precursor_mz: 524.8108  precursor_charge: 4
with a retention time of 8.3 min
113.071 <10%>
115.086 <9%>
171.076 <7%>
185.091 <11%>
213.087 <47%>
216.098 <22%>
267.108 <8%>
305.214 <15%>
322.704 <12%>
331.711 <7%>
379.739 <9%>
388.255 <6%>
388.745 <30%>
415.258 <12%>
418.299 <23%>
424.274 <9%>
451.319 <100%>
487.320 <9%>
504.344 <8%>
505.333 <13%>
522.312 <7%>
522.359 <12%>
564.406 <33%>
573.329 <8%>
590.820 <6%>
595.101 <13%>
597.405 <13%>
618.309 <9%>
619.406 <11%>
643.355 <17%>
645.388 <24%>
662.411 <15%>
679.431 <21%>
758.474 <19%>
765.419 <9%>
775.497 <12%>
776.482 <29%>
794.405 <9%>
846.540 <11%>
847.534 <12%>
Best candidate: [+304.2071]-LSR[+0.9840]LATNTSAPDLK[+304.2071]
Match confidence: fairly high
Elemental formula: C79[13C]14H160N20[15N]4O29 | Monoisotopic mass: 2095.2134 Da | Precursor mass error: +0.3 ppm | Matched intensity: 77% | Bonds covered: 10 of 13 | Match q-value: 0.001 | Source protein: Microtubule-associated protein 4 (MAP4, P27816) | Species: Homo sapiens | Order not shown by the fragments: T6-S9
Fragment assignments: int. PD-28 = 185.09, int. PD = 213.09, int. TN = 216.10, intact tag = 305.21, b3-18(2+) = 322.70, b3(2+) = 331.71, b4-17(2+) = 379.74, b4(2+) = 388.26, y4(2+) = 388.75, b5-17(2+) = 415.26, b1 = 418.30, y1 = 451.32, b2-18 = 487.32, b2 = 505.33, b7-18(2+) = 522.31, y2 = 564.41, b8-17(2+) = 573.33, b3-17 = 645.39, b3 = 662.41, y3 = 679.43, b4-17 = 758.47, b4 = 775.50, y4 = 776.48, b5 = 846.54, y5 = 847.53

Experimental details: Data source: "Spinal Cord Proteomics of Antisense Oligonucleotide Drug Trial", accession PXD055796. Origin (species): Homo sapiens. Digestion protease: trypsin. Precursors were fragmented using HCD; instrument: Orbitrap Astral.